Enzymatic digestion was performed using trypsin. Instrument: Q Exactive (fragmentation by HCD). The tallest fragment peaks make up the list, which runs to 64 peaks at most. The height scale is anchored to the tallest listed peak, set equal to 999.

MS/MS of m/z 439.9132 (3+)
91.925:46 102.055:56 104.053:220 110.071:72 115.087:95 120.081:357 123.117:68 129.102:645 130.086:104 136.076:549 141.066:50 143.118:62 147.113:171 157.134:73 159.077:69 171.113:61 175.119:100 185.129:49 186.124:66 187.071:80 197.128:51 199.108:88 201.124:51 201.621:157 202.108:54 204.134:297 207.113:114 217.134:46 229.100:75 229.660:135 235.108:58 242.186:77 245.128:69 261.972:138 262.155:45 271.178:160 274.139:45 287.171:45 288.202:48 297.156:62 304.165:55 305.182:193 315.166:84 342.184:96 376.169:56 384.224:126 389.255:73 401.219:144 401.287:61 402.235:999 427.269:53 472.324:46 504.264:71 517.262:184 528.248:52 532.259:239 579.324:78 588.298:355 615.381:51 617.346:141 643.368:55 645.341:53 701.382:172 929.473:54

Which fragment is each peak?
y1+ at 147.11; y2+ at 204.13; y3+ at 305.18; y4+ at 402.24; y4++ at 201.62; y5+ at 517.26; y6+ at 588.30; y7+ at 701.38; y9+ at 929.47; b2+ at 242.19; b3+ at 389.26; b5+ at 617.35; y1-H2O+ at 129.10; y1-NH3+ at 130.09; y3-H2O+ at 287.17; y4-H2O+ at 384.22; b3-H2O++ at 186.12; internal TG-H2O at 141.07; internal LA-CO at 157.13; internal TG at 159.08; internal PT-CO at 171.11; internal LA at 185.13; internal AD at 187.07; internal PT at 199.11; internal FP-CO at 217.13; internal PM at 229.10; internal FP at 245.13; internal PML at 342.18; internal FPM at 376.17; internal KFPM at 504.26; internal PMLAD at 528.25; imm(M) at 104.05; imm(F) at 120.08

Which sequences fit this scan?
IKFPMLADPTGK
Probability: 0.99

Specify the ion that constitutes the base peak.
It is y4+ at m/z 402.235: the last 4 residues (PTGK), charge 1+.

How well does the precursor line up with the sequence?
We calculate m/z 439.9127, so the error is +1.2 ppm.

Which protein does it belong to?
Alkyl hydroperoxide reductase C (ahpC, L7VM01, Thermoclostridium stercorarium), residues 92 to 103; number of other genes with the same peptide: 1.

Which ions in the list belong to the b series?
b2, b3 and b5.